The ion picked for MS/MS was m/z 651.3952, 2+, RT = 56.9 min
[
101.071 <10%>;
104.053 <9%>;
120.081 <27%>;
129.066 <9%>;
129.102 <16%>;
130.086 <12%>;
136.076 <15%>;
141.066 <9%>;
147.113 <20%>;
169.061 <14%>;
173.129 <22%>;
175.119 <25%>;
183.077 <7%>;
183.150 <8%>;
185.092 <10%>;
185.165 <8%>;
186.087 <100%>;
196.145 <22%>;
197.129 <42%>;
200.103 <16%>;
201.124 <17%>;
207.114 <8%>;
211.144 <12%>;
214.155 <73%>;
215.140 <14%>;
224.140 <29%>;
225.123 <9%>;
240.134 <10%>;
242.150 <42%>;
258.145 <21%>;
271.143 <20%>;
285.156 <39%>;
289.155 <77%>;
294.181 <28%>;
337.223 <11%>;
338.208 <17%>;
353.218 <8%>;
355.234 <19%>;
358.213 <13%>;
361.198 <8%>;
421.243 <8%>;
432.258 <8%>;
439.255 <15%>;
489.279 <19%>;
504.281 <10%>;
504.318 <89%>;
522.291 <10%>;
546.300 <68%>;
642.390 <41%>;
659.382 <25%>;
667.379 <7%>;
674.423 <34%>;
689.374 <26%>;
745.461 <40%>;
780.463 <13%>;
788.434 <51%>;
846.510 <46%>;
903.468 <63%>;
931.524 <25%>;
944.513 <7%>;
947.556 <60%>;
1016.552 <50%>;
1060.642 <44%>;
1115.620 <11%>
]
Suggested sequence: QLLTTAGLPLFK
Assignment confidence: almost certain
Modifications: none
Theoretical neutral mass: 1300.7755 Da
Intensity explained: 49%
Cleavages seen: 8 of 11
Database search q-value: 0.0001
Neutral mass: 1300.776 Da
Annotation: y1 at 147.11; y2 at 294.18; y4 at 504.32; y6 at 674.42; y7 at 745.46; y8 at 846.51; y9 at 947.56; y10 at 1060.64; b2 at 242.15; b3 at 355.23; y1-H2O at 129.10; y1-NH3 at 130.09; b2-H2O at 224.14; b2-NH3 at 225.12; b3-H2O at 337.22; b3-NH3 at 338.21; b4-NH3 at 439.26; b7-H2O at 667.38; b8-H2O at 780.46; a1 at 101.07; a2 at 214.16; precursor-H2O^2 at 642.39; internal AG at 129.07; internal LP-CO at 183.15; internal LT-H2O at 197.13; internal LP at 211.14; internal LT at 215.14; internal PLF at 358.21; imm. F at 120.08
Another precursor seems to contribute: ANVLDVSQLWR, 2+, precursor 650.85. Ions: y1 at 175.12; b2 at 186.09; b3 at 285.16; y2 at 361.20; y5 at 689.37; y7 at 903.47; y8 at 1016.55; y9 at 1115.62

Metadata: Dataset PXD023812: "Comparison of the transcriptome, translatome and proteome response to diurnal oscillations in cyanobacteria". Sample species: Synechocystis sp. PCC 6803 substr. GT-I. Conditions of this sample: strain: PCC 6803 substrain GT-I; material: cells; medium: BG-11; setting: turbidostat photobioreactor, artificial day-night light regime, 7% CO2. Digestion: trypsin. These are HCD spectra acquired on Q Exactive HF.